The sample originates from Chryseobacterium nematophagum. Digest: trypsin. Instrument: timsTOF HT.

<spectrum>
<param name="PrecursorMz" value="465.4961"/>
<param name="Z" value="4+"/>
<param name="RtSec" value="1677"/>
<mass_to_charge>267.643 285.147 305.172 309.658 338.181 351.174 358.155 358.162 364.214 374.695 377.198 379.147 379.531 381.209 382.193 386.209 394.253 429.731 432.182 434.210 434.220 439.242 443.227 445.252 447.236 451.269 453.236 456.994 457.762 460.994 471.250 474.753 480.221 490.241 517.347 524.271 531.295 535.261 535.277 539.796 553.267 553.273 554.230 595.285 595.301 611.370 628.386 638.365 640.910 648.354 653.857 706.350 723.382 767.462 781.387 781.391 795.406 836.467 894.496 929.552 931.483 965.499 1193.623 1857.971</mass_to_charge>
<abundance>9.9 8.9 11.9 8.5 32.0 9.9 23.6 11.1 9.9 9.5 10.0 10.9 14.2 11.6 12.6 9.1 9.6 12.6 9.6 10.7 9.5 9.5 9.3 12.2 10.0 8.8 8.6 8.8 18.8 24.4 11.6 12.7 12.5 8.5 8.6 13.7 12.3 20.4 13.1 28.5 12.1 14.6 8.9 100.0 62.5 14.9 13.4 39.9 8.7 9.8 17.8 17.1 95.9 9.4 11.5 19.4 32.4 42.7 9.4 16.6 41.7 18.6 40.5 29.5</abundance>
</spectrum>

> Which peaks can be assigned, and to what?
305.17  b3-H2O
338.18  y2
358.16  internal DLE
379.53  b10+++
382.19  b7-H2O++
434.21  b4-H2O
460.99  p-H2O++++
531.30  y8-NH3++
535.26  b5-H2O
539.80  y8++
553.27  b5
595.29  y4
648.35  b6-H2O
653.86  y10++
706.35  y5-NH3
723.38  y5
781.39  b7
836.47  y6
965.50  y7
1193.62  y9

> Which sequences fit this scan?
HGKETIDLEIKEQYR - 99%

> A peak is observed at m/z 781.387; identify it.
Peak m/z 781.387 -> b7: the first 7 residues (HGKETID), charge 1+.